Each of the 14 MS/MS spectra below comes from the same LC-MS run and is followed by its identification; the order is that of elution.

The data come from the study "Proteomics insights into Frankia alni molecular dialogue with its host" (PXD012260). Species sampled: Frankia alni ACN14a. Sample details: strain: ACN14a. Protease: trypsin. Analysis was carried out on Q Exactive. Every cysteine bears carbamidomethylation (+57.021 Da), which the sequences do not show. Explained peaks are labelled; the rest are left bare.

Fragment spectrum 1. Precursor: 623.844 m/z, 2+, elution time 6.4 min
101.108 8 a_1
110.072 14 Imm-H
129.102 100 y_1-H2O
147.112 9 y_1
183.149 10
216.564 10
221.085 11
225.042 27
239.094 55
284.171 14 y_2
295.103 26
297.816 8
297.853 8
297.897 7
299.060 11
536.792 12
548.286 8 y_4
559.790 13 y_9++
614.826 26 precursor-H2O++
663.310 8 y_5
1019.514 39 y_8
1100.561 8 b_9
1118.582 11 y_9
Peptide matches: {"KVEKVDYTHK": "99%"}
Backbone bonds with an ion: 6 of 9; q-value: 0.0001; Order taken from the database: E3-V5, Y7-T8

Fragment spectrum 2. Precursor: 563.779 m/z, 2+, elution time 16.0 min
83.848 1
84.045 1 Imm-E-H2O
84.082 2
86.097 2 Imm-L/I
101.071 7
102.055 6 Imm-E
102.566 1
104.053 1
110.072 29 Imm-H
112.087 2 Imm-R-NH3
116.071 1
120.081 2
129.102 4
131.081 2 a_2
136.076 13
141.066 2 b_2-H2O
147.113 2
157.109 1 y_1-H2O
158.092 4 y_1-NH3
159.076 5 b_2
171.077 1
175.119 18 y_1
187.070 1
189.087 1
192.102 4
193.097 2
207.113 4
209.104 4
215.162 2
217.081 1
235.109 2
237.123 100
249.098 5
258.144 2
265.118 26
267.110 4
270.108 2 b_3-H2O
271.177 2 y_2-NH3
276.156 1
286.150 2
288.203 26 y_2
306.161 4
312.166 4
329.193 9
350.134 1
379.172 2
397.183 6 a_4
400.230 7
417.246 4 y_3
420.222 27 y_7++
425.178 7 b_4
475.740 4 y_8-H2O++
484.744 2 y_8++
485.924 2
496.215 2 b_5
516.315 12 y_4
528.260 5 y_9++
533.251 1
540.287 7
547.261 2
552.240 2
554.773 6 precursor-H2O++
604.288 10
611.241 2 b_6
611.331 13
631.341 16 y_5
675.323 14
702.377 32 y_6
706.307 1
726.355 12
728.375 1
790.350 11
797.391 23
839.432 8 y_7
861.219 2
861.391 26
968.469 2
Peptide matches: {"ASEHADVEIR": "99%"}
Backbone bonds with an ion: 9 of 9; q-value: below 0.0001; Order taken from the database: none
Likely co-fragmented peptide: TYADAGM(+15.99)APGR (2+, m/z 563.25): 265.118 = b_2, 329.193 = y_3, 400.230 = y_4, 604.288 = y_6, 675.323 = y_7, 790.350 = y_8, 861.391 = y_9

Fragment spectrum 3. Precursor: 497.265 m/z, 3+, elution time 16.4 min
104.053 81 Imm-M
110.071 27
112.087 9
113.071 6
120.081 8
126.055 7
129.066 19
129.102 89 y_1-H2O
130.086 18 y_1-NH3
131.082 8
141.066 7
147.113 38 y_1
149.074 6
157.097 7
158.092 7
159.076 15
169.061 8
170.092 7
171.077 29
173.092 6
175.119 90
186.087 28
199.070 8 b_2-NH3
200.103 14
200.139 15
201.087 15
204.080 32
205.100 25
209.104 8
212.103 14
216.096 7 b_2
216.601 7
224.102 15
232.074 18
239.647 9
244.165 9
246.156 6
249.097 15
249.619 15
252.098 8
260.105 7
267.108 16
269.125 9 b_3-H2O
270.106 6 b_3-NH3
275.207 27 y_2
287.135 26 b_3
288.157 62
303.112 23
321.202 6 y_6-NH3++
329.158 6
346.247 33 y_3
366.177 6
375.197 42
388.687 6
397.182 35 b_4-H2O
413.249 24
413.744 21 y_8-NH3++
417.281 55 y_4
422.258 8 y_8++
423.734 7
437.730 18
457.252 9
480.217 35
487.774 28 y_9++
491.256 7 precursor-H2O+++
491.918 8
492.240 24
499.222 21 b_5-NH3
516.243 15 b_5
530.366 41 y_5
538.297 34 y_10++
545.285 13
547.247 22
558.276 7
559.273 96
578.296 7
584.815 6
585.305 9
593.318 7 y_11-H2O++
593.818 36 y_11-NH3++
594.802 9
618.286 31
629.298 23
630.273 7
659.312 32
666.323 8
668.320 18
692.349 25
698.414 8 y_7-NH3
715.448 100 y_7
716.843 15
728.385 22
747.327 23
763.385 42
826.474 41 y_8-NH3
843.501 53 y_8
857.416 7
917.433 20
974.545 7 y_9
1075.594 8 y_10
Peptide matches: {"QSAQTMQGQLAAKK": "99%"}
Backbone bonds with an ion: 11 of 13; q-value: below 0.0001; Order taken from the database: Q1-S2, G8-Q9
Likely co-fragmented peptide: RFRDAVEAGDAER (3+, m/z 497.91): 175.119 = y_1, 375.197 = y_3, 547.247 = y_5, 618.286 = y_6, 747.327 = y_7, 917.433 = y_9

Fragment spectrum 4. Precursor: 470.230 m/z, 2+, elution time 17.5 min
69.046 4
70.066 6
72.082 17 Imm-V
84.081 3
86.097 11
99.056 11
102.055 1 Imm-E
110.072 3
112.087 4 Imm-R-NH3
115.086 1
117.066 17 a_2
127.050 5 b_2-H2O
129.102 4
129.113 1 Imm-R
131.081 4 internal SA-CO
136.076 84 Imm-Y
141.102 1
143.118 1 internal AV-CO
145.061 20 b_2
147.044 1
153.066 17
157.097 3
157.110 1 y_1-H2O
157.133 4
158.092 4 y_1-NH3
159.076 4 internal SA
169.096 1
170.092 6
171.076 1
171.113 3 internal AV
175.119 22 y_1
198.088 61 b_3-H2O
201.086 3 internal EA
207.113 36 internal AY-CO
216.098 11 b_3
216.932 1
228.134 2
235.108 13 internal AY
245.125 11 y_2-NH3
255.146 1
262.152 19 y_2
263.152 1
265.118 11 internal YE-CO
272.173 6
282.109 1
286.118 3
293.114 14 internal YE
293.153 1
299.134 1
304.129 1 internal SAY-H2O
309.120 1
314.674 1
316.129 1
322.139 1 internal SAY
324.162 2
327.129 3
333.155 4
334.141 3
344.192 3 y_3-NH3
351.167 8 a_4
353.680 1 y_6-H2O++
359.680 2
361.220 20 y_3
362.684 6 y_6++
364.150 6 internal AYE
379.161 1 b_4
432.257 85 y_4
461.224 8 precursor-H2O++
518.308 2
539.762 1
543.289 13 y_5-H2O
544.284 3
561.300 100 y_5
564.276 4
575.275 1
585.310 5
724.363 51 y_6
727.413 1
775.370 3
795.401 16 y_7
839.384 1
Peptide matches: {"GSAYEAVSR": "99%"}
Backbone bonds with an ion: 7 of 8; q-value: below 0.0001; Order taken from the database: G1-S2

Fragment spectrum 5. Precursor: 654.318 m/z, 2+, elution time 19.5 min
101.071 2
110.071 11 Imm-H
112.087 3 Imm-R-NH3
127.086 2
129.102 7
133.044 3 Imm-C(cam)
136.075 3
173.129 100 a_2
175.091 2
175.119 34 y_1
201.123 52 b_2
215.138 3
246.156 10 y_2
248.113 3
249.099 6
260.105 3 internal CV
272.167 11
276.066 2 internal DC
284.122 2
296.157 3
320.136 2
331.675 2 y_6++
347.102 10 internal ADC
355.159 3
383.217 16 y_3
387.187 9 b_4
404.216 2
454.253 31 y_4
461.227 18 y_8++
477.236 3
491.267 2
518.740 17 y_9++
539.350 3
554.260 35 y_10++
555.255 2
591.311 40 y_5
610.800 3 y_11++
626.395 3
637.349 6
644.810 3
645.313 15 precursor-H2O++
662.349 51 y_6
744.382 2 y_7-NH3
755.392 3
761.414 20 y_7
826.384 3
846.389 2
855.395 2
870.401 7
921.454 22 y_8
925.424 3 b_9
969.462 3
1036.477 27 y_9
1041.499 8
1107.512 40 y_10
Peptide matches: {"SIADCVAHAHAR": "99%"}
Backbone bonds with an ion: 11 of 11; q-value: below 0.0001; Order taken from the database: none

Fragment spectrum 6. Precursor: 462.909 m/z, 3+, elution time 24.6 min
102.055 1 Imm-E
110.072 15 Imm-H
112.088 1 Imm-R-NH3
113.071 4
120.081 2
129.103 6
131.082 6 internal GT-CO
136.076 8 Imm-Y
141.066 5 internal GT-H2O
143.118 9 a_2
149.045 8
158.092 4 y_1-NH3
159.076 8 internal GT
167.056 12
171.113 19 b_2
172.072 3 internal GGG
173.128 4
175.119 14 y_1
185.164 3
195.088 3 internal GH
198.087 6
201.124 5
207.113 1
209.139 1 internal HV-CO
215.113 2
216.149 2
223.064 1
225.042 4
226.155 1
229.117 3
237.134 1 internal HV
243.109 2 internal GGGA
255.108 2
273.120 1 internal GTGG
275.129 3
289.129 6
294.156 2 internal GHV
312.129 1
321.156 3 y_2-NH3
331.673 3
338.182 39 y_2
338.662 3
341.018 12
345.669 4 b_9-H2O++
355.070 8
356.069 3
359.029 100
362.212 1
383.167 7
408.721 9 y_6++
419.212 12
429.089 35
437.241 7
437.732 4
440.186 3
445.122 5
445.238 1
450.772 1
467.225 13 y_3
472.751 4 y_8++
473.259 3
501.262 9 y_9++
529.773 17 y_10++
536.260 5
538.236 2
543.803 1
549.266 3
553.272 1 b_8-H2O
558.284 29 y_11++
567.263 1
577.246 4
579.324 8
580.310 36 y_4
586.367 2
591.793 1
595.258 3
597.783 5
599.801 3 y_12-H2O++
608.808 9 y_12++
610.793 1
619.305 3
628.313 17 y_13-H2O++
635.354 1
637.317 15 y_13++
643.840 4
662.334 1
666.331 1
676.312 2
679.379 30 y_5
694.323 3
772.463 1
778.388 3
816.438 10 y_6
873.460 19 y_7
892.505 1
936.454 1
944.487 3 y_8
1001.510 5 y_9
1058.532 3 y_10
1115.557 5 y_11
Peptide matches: {"IGTGGGAGHVIEYR": "99%"}
Backbone bonds with an ion: 13 of 13; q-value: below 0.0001; Order taken from the database: none

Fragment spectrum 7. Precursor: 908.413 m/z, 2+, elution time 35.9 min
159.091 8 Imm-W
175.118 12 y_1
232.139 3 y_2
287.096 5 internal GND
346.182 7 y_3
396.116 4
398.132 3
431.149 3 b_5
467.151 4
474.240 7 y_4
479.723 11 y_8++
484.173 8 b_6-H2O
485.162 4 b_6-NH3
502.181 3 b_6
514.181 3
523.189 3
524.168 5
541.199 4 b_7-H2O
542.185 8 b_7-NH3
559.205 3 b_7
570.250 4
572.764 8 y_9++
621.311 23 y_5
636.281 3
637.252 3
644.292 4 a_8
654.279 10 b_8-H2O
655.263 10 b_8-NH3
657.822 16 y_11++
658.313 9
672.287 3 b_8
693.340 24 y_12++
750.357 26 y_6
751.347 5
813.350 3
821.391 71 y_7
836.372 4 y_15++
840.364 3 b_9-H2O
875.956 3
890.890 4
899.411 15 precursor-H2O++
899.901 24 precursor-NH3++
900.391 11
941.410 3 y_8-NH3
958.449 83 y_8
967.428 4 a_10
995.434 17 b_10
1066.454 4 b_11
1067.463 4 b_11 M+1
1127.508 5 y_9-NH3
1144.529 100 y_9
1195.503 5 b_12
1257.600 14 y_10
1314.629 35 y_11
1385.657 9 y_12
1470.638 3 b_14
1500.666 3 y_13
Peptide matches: {"GSGNDAGIWHAEFQNGR": "99%"}
Backbone bonds with an ion: 14 of 16; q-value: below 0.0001; Order taken from the database: G1-S2, G3-N4

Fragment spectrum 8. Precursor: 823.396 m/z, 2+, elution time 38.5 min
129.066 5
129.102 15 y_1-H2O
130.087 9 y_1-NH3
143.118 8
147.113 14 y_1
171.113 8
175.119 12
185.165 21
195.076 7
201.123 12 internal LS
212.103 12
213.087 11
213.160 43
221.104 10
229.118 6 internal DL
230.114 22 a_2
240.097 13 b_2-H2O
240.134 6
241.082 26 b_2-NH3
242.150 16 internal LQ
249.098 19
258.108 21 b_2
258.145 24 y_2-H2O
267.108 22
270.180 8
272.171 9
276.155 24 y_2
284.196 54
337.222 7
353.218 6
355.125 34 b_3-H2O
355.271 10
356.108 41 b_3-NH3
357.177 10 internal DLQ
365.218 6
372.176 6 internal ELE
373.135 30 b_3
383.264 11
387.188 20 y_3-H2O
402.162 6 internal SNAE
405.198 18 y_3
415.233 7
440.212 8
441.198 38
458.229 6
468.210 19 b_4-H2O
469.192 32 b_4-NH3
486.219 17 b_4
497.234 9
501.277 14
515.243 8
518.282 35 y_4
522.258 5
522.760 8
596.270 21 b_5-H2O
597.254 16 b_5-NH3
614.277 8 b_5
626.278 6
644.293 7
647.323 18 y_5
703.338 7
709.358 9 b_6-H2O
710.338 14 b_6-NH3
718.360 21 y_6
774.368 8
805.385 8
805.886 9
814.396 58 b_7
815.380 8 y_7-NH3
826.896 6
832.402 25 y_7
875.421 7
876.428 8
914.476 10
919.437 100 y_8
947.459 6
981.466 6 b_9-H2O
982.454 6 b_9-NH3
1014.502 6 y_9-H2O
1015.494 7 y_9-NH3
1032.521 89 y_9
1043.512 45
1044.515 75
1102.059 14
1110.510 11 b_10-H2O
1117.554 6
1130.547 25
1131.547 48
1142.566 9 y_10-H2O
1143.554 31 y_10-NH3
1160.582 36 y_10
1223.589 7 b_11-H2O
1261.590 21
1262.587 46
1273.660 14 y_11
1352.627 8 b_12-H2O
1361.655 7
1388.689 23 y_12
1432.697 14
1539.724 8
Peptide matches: {"QEDLQLSNAELEEK": "99%"}
Backbone bonds with an ion: 12 of 13; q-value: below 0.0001; Order taken from the database: Q1-E2
Likely co-fragmented peptide: IVAVMSPATASDAASPR (2+, m/z 822.42): 175.119 = y_1, 213.160 = b_2, 272.171 = y_2, 284.196 = b_3, 383.264 = b_4, 501.277 = y_5, 703.338 = y_7, 774.368 = y_8, 875.421 = y_9, 1043.512 = y_11, 1130.547 = y_12, 1261.590 = y_13

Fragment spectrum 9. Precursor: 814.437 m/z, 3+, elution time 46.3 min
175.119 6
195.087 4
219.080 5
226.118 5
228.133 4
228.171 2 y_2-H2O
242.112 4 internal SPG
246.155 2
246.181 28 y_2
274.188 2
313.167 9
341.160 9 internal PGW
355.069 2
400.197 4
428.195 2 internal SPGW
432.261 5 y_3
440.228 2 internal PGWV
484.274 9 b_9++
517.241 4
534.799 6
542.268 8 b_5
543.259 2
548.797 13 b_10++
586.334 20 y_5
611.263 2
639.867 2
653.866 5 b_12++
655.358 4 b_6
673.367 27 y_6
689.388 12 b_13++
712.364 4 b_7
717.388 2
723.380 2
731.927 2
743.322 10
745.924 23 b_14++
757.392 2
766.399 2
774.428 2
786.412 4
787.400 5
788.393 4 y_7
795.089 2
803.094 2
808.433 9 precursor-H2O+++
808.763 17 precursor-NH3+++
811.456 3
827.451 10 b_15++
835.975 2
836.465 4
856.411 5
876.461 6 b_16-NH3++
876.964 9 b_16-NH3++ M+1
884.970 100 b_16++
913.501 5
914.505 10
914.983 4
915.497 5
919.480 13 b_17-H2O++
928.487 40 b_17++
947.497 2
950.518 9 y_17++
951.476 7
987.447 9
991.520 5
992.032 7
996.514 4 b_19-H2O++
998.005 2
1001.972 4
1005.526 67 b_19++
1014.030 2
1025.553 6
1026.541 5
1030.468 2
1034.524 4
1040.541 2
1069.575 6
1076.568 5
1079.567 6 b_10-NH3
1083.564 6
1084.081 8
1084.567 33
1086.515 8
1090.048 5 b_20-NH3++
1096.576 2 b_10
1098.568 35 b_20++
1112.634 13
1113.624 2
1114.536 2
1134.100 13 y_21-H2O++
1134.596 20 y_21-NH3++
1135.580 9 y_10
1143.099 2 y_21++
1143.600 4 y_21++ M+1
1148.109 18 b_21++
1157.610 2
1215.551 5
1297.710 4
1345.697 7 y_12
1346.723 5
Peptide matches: {"RQGAELGVREPIALYDSPGWVK": "99%"}
Backbone bonds with an ion: 15 of 21; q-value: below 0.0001; Order taken from the database: Q2-E5, V8-R9, P11-I12, P18-G19

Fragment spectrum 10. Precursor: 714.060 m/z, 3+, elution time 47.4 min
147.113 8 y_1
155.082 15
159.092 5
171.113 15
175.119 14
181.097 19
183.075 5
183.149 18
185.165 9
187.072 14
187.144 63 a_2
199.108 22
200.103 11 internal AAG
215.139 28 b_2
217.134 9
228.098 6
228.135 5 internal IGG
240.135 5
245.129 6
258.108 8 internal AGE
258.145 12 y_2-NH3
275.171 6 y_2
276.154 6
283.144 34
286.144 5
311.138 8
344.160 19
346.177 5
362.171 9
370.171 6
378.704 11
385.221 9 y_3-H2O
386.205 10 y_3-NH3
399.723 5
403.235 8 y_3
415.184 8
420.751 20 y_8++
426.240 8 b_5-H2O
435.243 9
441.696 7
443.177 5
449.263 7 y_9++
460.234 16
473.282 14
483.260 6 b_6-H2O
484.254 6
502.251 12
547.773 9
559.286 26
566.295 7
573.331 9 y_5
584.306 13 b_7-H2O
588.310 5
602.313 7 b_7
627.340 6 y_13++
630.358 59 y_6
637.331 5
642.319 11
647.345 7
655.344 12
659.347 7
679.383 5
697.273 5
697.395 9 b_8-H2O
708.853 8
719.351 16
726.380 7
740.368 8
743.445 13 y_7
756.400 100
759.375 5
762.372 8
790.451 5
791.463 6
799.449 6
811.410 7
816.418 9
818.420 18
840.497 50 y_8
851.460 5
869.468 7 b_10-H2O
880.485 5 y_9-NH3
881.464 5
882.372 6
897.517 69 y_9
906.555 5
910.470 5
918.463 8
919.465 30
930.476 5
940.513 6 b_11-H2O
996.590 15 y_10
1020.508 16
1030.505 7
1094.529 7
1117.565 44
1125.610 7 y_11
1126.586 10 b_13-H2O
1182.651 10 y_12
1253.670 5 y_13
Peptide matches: {"TIAGTGTITAAGEVGPIGGIQQK": "99%"}
Backbone bonds with an ion: 14 of 22; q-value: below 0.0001; Order taken from the database: T1-I2, A3-T7, I8-A10, G19-I20

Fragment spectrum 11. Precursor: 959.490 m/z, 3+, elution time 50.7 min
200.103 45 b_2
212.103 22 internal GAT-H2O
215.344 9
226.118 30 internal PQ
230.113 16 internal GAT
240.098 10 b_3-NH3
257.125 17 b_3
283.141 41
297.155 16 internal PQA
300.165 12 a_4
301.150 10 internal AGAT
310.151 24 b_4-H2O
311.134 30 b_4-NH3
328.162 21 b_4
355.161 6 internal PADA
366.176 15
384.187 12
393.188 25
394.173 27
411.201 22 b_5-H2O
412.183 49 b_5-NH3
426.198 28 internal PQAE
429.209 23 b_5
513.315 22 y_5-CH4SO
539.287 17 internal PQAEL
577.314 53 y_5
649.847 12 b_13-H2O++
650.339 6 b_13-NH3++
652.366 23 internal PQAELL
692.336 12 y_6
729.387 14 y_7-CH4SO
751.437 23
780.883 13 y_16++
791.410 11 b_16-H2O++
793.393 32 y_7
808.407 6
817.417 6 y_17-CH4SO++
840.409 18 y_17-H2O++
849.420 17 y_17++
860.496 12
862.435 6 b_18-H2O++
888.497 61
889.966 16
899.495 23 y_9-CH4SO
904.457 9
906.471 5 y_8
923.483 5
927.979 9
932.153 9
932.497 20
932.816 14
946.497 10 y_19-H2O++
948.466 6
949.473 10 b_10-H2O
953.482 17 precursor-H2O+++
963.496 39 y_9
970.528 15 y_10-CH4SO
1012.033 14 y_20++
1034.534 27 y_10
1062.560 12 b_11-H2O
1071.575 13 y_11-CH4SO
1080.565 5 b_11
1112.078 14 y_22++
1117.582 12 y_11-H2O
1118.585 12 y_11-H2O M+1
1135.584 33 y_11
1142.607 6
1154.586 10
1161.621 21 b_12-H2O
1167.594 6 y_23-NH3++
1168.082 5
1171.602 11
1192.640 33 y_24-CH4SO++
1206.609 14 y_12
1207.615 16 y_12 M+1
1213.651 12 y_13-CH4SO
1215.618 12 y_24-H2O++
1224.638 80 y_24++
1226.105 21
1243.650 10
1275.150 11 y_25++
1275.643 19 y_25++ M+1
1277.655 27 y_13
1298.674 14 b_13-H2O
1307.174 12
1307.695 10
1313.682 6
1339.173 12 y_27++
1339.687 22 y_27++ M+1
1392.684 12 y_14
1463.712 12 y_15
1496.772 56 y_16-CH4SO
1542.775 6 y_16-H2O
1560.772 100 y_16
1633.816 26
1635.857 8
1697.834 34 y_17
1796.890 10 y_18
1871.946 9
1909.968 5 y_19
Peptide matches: {"QAGATPQAELLVHPADAATAGITDGVM(+15.99)VR": "99%"}
Backbone bonds with an ion: 21 of 28; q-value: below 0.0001; Order taken from the database: Q1-A2, P6-Q7, A8-E9, G25-R29

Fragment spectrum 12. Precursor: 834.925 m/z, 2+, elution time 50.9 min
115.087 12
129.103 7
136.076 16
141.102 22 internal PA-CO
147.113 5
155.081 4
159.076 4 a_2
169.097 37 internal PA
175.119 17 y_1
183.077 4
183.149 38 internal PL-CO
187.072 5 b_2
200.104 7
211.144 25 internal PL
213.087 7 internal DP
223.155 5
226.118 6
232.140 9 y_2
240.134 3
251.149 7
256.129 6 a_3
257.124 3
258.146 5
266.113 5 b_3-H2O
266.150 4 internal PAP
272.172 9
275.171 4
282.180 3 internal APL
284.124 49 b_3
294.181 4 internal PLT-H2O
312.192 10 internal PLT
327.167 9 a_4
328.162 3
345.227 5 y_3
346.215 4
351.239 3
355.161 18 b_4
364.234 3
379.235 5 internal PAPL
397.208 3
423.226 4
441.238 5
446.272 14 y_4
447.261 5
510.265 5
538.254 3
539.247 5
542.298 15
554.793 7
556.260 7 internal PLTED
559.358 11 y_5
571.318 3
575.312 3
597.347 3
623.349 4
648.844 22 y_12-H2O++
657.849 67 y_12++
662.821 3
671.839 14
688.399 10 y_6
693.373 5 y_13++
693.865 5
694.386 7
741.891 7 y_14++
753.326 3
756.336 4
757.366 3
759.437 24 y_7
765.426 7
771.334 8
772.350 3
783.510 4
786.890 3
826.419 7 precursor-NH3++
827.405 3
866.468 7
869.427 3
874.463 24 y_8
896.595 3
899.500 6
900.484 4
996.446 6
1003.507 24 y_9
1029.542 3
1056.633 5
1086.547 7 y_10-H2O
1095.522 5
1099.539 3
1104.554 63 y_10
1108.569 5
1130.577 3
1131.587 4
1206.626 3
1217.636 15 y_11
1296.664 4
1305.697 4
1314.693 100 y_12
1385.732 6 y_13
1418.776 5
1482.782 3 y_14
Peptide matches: {"ADPAPLTEDAEITLGR": "99%"}
Backbone bonds with an ion: 14 of 15; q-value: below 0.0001; Order taken from the database: A1-D2

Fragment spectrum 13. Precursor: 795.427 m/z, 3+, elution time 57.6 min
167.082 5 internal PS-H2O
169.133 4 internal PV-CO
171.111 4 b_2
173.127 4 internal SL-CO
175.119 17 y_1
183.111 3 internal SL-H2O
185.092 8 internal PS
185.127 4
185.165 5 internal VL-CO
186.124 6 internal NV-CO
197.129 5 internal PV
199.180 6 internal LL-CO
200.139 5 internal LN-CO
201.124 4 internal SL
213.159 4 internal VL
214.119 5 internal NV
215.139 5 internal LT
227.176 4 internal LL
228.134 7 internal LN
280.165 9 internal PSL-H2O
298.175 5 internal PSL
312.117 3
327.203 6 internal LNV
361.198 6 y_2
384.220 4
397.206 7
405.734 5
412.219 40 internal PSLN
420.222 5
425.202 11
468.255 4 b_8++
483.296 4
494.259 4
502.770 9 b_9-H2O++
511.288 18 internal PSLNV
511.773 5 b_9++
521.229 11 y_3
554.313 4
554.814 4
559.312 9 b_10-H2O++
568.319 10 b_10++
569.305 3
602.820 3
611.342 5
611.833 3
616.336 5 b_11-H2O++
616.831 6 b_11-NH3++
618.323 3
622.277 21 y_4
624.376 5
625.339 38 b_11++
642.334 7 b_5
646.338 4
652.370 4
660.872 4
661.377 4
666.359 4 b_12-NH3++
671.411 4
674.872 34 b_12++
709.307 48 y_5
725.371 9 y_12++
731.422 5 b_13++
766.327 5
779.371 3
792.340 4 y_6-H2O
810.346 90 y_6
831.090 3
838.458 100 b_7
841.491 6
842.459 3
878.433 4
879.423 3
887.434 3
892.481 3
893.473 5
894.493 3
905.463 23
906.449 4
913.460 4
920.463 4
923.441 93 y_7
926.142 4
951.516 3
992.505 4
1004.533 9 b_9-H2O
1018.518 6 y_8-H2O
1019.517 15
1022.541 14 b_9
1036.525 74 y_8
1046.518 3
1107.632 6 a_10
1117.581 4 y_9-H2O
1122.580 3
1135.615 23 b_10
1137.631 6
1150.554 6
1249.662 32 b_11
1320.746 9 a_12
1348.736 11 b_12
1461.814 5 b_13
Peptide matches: {"LGWREPVPSLNVLLTSTCWR": "90%"}
Backbone bonds with an ion: 15 of 19; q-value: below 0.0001; Order taken from the database: L1-G2, W3-E5, P6-V7

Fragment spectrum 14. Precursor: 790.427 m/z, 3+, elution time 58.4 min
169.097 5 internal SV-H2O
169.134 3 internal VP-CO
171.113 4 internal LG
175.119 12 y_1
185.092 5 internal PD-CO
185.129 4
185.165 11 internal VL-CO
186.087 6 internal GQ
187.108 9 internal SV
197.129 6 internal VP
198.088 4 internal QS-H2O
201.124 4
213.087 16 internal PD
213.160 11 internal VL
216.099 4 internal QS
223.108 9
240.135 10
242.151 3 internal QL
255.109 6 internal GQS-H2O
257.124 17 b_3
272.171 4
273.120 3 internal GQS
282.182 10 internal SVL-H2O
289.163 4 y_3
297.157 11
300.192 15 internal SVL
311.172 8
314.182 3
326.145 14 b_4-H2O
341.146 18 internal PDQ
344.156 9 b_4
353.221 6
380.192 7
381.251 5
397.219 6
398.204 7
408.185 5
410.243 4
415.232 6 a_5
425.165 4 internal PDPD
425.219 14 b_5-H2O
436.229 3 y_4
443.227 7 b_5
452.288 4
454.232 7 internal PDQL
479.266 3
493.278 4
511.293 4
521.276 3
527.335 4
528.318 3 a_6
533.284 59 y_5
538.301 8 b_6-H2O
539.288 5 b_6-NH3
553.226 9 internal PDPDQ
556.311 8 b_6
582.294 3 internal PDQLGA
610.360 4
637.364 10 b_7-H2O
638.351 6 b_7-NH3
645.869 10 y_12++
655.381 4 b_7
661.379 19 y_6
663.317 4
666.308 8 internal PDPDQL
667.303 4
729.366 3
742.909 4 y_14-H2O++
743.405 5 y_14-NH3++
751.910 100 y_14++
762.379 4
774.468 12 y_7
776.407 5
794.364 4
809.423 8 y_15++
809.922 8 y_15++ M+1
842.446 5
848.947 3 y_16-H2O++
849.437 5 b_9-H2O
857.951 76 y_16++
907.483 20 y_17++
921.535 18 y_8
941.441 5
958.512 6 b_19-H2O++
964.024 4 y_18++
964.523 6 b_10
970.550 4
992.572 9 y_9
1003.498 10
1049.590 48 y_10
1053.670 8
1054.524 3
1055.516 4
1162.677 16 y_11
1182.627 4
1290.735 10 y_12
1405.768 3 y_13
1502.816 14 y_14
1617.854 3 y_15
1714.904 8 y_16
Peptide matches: {"AGQSVLVPDPDQLGAFLKPFGGR": "99%"}
Backbone bonds with an ion: 19 of 22; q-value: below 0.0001; Order taken from the database: A1-Q3